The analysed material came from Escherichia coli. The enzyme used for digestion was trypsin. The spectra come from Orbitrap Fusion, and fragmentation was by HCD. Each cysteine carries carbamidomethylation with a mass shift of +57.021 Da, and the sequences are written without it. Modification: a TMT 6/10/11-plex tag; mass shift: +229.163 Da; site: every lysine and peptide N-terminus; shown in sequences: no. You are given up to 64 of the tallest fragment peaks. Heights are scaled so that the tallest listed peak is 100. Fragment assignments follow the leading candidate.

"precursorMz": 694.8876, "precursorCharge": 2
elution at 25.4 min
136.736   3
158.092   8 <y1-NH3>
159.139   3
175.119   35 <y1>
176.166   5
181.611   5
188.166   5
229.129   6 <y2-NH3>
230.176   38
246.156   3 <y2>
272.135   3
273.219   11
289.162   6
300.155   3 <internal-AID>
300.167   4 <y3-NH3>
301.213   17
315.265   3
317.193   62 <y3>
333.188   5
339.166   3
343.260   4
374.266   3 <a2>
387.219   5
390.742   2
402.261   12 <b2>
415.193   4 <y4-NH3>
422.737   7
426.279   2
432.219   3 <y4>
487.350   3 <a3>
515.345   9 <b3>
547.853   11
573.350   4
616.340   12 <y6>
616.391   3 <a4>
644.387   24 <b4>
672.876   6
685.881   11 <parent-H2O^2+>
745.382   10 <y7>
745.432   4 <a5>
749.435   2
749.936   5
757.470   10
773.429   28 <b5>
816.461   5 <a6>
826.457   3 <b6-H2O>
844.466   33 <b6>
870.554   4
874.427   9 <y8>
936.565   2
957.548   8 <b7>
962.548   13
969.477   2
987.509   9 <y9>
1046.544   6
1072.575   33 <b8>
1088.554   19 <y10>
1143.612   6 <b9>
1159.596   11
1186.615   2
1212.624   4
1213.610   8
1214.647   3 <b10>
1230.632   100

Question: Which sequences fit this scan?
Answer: ATLEEAIDAAR - 0.99

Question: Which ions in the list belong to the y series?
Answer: y1, y2, y3, y4, y6, y7, y8, y9 and y10.